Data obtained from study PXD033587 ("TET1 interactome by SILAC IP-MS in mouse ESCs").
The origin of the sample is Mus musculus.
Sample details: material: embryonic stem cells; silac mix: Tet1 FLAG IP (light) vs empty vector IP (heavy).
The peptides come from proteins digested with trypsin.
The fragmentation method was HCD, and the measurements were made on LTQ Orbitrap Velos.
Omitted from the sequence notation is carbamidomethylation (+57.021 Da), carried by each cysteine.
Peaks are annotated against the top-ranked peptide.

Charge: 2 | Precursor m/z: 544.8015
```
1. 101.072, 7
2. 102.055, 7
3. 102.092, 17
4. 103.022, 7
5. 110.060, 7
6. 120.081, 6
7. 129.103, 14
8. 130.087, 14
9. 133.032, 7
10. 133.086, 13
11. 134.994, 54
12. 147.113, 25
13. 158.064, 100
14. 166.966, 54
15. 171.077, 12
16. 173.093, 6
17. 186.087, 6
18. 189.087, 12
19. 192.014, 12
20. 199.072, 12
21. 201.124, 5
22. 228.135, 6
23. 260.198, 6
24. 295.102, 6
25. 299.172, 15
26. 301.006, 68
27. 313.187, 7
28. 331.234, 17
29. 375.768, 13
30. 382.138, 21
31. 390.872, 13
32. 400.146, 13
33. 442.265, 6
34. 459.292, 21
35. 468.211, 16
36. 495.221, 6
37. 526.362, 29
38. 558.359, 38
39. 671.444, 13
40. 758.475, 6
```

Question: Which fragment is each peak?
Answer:
* 101.072 = imm Q
* 102.055 = a1
* 129.103 = y1-H2O
* 130.087 = y1-NH3
* 147.113 = y1
* 189.087 = a2
* 199.072 = b2-H2O
* 260.198 = y2
* 299.172 = internal VQA
* 313.187 = internal QAL
* 331.234 = y3
* 400.146 = b4-H2O
* 442.265 = y4-NH3
* 459.292 = y4
* 558.359 = y5
* 671.444 = y6
* 758.475 = y7

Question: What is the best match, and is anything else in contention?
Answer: ESNSLVQALK 99%